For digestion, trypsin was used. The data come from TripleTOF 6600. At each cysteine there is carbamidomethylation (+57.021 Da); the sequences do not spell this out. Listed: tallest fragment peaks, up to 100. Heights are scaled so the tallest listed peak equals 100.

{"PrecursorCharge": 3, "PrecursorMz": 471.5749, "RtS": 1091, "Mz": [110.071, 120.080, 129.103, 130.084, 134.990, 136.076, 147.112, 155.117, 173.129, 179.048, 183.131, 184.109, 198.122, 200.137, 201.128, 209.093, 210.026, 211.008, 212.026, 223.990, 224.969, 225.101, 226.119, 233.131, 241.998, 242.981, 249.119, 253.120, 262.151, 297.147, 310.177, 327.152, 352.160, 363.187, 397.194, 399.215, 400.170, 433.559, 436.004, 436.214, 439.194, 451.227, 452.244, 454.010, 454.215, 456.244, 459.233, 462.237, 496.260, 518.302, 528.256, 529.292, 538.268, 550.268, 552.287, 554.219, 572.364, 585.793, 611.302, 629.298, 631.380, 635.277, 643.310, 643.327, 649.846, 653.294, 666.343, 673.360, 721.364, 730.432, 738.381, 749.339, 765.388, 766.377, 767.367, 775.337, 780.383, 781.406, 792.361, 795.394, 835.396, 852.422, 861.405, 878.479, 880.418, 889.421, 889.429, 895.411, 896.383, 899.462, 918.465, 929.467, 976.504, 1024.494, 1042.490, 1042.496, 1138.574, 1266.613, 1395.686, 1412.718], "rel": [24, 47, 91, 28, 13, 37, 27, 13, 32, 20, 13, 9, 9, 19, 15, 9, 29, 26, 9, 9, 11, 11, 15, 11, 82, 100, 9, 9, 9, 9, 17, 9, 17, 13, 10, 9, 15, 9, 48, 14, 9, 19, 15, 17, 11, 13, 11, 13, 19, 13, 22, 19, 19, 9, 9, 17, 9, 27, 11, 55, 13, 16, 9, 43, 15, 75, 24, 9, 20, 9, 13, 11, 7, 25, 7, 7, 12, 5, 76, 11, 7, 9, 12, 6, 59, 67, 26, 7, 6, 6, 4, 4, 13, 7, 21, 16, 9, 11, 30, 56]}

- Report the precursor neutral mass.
  It comes to 1411.703 Da, via (m/z − 1.00728) × 3.

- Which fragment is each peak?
  147.11 y1 +K; 310.18 y2 +Y; 496.26 y3 +W; 643.33 y4 +F; 780.38 y5 +H; 895.41 y6 +D; 1042.49 y7 +F; 585.79 y8++ +K; 649.85 y9++ +K; 433.56 y9+++; 518.30 b4; 459.23 b7++ +DHF; 1266.61 b9 +WY; 129.10 y1-H2O; 130.08 y1-NH3; 226.12 b2-NH3; 899.46 b7-H2O; 1412.72 parent; 110.07 immonium H; 120.08 immonium F; 136.08 immonium Y

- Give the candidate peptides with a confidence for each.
  NKKFDHFWYK
How sure: very strong
Other possibilities: none found